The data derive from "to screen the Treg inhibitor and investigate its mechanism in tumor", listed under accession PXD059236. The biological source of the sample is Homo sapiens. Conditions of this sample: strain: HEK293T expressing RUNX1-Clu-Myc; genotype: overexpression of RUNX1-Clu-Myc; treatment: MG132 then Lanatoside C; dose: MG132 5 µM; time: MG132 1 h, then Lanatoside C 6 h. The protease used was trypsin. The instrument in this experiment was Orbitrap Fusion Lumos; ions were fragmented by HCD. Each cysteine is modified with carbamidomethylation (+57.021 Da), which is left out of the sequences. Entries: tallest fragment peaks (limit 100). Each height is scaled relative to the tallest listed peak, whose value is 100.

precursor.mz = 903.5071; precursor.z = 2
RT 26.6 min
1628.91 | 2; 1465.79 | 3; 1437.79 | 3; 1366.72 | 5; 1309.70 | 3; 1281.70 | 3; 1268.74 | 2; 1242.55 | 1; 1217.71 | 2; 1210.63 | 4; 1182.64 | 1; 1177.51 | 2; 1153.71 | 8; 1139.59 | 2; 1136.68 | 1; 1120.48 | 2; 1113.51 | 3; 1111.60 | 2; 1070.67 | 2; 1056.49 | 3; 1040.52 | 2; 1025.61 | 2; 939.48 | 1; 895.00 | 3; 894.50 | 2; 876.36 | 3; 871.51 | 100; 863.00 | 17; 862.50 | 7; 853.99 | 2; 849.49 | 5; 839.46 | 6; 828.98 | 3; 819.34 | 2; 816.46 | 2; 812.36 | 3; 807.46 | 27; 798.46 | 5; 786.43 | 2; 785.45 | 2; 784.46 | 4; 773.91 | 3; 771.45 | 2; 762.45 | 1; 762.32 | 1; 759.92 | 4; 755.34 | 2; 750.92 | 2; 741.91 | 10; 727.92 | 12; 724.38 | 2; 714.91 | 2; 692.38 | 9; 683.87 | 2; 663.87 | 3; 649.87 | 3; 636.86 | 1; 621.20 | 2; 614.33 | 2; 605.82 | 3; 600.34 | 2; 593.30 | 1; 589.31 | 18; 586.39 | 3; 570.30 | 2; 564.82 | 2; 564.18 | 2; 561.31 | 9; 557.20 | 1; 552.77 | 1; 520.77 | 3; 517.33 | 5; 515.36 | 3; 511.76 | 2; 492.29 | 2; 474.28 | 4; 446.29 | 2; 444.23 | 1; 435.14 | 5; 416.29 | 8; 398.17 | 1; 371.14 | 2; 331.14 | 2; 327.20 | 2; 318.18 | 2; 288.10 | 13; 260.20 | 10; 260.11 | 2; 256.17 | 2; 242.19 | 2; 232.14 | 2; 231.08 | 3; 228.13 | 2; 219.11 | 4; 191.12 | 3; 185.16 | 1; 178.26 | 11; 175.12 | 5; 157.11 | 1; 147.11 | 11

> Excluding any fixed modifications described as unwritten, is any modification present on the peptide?
Yes: oxidation on M6.

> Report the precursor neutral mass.
A neutral mass of 1805.000 Da follows from (m/z − 1.00728) × 2.

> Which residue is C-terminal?
Lysine, symbol K.

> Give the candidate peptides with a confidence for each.
FAVRDM(ox)RQTVAVGVIK (almost certain, 99%)

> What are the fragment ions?
147.11 y1; 191.12 a2; 219.11 b2; 242.19 y2-H2O; 260.20 y2; 318.18 b3; 416.29 y4; 446.29 a4; 474.28 b4; 515.36 y5; 552.77 b9-NH3^2; 561.31 a5; 586.39 y6; 589.31 b5; 724.38 b13^2; 773.91 b14^2; 785.45 y14-H2O^2; 871.51 precursor-CH4SO^2; 894.50 precursor-H2O^2; 895.00 precursor-NH3^2; 1070.67 y10; 1153.71 y11-CH4SO; 1217.71 y11; 1268.74 y12-CH4SO

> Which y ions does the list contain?
y1, y2, y4, y5, y6, y10 and y11.

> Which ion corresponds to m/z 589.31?
The peak at m/z 589.31 is b5: the first 5 residues (FAVRD), charge 1+.

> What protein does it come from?
Elongation factor 1-alpha 1 (EEF1A1, P68104), residues 424 to 439 (not unique: other genes encoding it, 2).

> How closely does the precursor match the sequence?
Calculation gives m/z 903.5064, hence an error of +0.8 ppm.